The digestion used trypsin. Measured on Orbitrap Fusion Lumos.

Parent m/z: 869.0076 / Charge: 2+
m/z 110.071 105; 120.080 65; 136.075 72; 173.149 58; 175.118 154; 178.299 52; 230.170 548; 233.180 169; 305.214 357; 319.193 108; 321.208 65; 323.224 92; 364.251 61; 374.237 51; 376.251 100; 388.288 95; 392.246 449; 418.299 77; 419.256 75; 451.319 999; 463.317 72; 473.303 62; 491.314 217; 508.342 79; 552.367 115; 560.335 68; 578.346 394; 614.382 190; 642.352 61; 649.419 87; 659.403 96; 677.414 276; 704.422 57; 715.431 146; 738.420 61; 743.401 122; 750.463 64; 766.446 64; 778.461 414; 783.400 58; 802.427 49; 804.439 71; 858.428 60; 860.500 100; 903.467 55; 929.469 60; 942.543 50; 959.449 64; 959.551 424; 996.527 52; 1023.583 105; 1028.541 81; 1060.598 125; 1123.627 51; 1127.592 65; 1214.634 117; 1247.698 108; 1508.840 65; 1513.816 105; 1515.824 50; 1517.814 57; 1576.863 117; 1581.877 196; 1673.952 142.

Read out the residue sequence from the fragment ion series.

The precursor's neutral mass is 1736.001 Da, given m/z 869.0076 and charge 2+.

The y series goes from the C-terminus, and its starting value is water plus a proton (19.018):
y1 451.319: +432.301 = K(+304.21)
y2 614.382: +163.063 = Y
y3 715.431: +101.049 = T
y5 959.551: +244.120 = a gap, perhaps F + P, or L/I + M
y6 1060.598: +101.047 = T
Mass difference, last y ion to MH+: 676.41 = an unread stretch

b ladder (N-terminus first), start = proton (1.007):
b1 392.246: +391.239 = S with the terminal +304.21
b2 491.314: +99.068 = V
b3 578.346: +87.032 = S
b4 677.414: +99.068 = V
b5 778.461: +101.047 = T
b? 1123.627: +345.166 = an unread stretch
(MH+ - H2O) less the final b ion: 595.37 = a gap, perhaps K(+304.21) + Y

From these steps alone: (+304.21)-SVSVT<gap 244.120>TYK(+304.21).

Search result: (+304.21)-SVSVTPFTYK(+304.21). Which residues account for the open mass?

- PF: calculated 244.121, observed 244.120
Whole peptide: calculated 1736.001 Da, measured 1736.001.

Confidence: 0.99
What each peak is:
120.080 → F immonium
136.075 → Y immonium
305.214 → cleaved tag
364.251 → a1
392.246 → b1
451.319 → y1
463.317 → a2
473.303 → b2-H2O
491.314 → b2
560.335 → b3-H2O
578.346 → b3
614.382 → y2
649.419 → a4
659.403 → b4-H2O
677.414 → b4
715.431 → y3
750.463 → a5
778.461 → b5
860.500 → prec-NH3 2+
959.551 → y5
1060.598 → y6
1123.627 → b8